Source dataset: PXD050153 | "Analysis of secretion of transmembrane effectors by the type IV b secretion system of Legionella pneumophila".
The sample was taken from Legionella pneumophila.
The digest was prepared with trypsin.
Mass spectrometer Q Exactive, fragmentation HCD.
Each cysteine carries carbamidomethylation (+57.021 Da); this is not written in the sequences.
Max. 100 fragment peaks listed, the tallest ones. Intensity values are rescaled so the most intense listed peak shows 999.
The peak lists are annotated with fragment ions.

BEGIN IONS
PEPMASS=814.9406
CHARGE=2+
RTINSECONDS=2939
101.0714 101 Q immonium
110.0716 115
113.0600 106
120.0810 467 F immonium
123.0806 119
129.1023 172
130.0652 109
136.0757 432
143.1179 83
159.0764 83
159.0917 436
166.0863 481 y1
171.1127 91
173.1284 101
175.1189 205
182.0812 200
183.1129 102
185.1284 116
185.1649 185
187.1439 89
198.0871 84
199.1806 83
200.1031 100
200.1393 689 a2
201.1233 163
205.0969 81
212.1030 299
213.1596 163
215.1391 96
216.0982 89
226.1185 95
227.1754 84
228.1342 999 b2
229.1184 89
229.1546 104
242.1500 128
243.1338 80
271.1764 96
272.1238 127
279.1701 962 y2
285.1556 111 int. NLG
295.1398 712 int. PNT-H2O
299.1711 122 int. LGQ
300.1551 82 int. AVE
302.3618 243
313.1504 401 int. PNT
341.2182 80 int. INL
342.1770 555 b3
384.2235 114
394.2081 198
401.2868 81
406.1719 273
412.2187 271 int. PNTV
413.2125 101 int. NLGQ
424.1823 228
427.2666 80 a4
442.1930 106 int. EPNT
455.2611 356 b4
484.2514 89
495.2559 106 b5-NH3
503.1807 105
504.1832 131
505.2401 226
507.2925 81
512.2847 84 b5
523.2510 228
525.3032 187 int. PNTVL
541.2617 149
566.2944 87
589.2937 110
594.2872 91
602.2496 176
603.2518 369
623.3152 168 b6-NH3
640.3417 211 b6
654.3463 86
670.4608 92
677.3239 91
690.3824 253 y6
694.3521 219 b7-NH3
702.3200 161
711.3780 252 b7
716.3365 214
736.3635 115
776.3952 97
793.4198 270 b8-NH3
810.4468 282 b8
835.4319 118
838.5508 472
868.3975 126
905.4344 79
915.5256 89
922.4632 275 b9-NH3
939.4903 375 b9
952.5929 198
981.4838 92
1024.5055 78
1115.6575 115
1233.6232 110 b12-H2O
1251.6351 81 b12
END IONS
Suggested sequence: NINLGQAVEPNTVLF
How sure: very strong, 99%
Mods: none; Formula: C73H117N19O23; Matched intensity: 49%; Bonds covered: 11 of 14; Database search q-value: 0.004; Precursor neutral mass: 1627.867 Da